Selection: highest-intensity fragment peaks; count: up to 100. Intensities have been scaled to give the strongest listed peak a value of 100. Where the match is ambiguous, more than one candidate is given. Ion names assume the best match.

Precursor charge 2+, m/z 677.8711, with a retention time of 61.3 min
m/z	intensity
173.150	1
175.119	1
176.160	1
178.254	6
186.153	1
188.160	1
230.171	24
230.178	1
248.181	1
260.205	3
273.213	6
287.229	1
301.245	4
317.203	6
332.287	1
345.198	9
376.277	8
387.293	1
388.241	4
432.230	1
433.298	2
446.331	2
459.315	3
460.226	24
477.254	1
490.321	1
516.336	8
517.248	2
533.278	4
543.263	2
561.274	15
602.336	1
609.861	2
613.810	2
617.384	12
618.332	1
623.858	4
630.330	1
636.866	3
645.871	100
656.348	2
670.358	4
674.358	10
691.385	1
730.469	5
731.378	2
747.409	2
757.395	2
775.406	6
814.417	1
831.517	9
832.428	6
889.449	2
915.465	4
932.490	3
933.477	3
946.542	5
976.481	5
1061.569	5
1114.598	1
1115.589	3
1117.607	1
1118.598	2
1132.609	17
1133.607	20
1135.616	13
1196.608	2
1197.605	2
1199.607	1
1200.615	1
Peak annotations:
376.28 y1 +K[TMT6plex]
345.20 b1 +[TMT6plex]-D
460.23 b2 +D
561.27 b3 +T
674.36 b4 +I
775.41 b5 +T
832.43 b6 +G
459.32 y2-64
516.34 y3-64
617.38 y4-64
730.47 y5-64
831.52 y6-64
946.54 y7-64
543.26 b3-18
656.35 b4-18
757.40 b5-18
814.42 b6-18
915.47 b7-64
317.20 a1
432.23 a2
533.28 a3
747.41 a5
645.87 precursor-64^2
230.17 cleaved tag
ID: [TMT6plex]-DDTITGM[Oxidation]K[TMT6plex]
Certainty: 0.99
Close rivals: none close
Formula: C51[13C]8H101N11[15N]2O20S | Theoretical neutral mass: 1353.7216 Da | Protein: Serine-type D-Ala-D-Ala carboxypeptidase (Dhaf_2745, B8FWF9) | Position in protein: 222-229 | Observed mass: 1353.728 Da | Order not shown by the fragments: none

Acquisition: The sample was taken from Desulfitobacterium hafniense DCB-2. The sample: strain: DCB-2; material: cells; extract: OFF-Gel peptide fraction; fraction: 01. The protein sample was treated with trypsin for digestion. The spectra come from Orbitrap Fusion Lumos, and fragmentation was by HCD.